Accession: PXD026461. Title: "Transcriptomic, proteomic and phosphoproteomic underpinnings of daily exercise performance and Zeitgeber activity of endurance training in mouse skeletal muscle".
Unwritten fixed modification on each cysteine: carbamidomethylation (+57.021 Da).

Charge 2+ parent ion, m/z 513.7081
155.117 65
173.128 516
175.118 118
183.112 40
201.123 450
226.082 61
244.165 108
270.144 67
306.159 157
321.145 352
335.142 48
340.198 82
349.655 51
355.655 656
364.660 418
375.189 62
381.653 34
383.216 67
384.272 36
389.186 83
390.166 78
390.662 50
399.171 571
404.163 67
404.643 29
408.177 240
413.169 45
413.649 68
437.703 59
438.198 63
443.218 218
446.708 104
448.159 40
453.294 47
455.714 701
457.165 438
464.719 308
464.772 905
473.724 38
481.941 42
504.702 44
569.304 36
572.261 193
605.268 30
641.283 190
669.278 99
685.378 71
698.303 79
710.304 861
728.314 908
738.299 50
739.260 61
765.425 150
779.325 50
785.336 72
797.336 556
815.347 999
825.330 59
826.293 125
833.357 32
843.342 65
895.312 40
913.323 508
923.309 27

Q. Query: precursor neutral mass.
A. 1025.402 Da, found by subtracting 1.00728 from the m/z and multiplying the difference by 2.

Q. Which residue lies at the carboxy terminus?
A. Lysine, i.e. K.

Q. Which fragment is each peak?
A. y4 (572.261), y5 +S[+79.9663] (739.260), y6 +S (826.293), y6++ (413.649), y7 +S (913.323), y7++ (457.165), b2 +LS (201.123), y5-H3PO4 (641.283), y5-H3PO4++ (321.145), y6-H3PO4 (728.314), y6-H3PO4++ (364.660), y6-H2O++ (404.643), y7-H3PO4 (815.347), y7-H2O (895.312), y7-H3PO4++ (408.177), y7-H2O++ (448.159), b2-H2O (183.112), b3-H2O (270.144), a2 (173.128), parent-H3PO4++ (464.719), parent-H2O++ (504.702)

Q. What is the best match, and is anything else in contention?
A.
- LSSS[+79.9663]HQCK (0.99)

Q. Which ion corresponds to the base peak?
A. The peak at m/z 815.347 comes from y7-H3PO4, that is, the last 7 residues (SSSHQCK), charge 1+ after loss of phosphoric acid.